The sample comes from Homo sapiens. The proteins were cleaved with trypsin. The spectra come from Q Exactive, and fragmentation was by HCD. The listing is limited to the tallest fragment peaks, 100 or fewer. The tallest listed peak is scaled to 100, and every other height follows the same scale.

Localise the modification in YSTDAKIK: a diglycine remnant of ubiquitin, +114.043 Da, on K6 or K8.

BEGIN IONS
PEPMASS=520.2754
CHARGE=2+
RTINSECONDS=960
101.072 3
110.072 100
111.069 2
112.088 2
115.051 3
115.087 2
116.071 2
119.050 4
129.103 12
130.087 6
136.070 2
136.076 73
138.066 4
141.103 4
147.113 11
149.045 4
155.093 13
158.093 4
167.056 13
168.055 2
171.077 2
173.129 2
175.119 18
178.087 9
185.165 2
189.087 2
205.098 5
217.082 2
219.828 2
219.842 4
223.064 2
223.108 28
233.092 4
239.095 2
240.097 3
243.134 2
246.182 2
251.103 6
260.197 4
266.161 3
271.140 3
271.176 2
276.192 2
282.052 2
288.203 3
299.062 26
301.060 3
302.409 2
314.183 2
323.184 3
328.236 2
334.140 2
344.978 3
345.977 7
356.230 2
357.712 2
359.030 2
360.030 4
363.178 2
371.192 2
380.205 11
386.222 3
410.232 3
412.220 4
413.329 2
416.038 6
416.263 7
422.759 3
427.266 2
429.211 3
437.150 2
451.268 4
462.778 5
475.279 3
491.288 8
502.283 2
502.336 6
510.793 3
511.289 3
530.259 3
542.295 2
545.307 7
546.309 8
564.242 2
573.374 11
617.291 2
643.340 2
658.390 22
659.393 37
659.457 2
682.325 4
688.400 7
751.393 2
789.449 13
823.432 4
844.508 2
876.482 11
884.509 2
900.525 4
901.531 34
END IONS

Site: K6. Peptide: YSTDAK(gg)IK. There is a fit between y1 at 147.113 and y2 at 260.197 and K6, and none between y1 at 147.113 and y2 at 260.197 and K8.

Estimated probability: 0.99
Ion assignments:
ion	m/z
Imm-Y	136.076
a2	223.108
y6	789.449
y1-H2O	129.103
y4	573.374
y1	147.113
y7	876.482
y5	688.400
b2	251.103
y1-NH3	130.087
y3	502.336
b2-H2O	233.092
y2	260.197
int. DAK(gg)	429.211
y6-H2O(2+)	386.222
int. TDAK(gg)	530.259
int. DAK(gg)I	542.295
b3-H2O	334.140
int. AK(gg)I	427.266